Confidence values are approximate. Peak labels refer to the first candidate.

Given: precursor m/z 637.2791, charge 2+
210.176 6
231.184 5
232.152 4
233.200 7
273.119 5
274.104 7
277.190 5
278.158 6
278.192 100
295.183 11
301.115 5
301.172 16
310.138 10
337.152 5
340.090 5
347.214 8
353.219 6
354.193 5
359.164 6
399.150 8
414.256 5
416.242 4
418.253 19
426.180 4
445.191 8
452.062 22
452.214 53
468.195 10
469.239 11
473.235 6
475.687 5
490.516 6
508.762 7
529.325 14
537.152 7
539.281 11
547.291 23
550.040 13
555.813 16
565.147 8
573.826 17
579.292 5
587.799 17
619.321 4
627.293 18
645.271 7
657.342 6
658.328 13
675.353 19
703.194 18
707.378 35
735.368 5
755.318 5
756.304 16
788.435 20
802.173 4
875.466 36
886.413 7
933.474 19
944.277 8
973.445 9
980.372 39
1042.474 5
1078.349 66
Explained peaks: 278.192 is y2; 445.191 is y3; 645.271 is y5; 886.413 is y7; 973.445 is y8; 301.115 is b4; 347.214 is y3-98; 418.253 is y4-98; 547.291 is y5-98; 675.353 is y6-98; 755.318 is y6-18; 756.304 is y6-17; 788.435 is y7-98; 875.466 is y8-98; 273.119 is a4; 274.104 is internal GES
Suggested sequence: GGGESLQEAS[Phospho]PR[Label:13C(6)] (99%)
Formula: C41[13C]6H79N16O23P
Calculated monoisotopic mass: 1272.5443 Da
Mass error: -0.5 ppm
Intensity explained: 33%
Bonds covered: 5 of 11
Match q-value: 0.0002
Source protein: Isoform 5 of RNA-binding protein 10 (RBM10, P98175-5)
Position in protein: 21-32
Neutral mass: 1272.544 Da
Order not fixed by the main ion series: G1-E4, L6-Q7, E8-A9, P11-R12

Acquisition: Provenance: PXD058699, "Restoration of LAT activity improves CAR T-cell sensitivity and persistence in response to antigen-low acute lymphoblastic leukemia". Sample from Homo sapiens. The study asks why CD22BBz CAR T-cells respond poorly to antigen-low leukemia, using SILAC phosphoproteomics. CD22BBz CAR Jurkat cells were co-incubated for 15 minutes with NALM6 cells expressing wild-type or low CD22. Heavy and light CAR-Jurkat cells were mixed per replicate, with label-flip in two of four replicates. SDS/TCEP lysis, SP3 digestion with Lys-C/trypsin, TiO2 then Fe-NTA phosphopeptide enrichment, high-pH C18 fractionation into 12 concatenated fractions; SILAC (light/medium/heavy) analysed on Q Exactive HF-X. Protease for the digest: trypsin. Instrument for these spectra: Q Exactive HF-X. These are deconvoluted peaks, so an ion of higher charge, the precursor included, can appear at its 1+ m/z.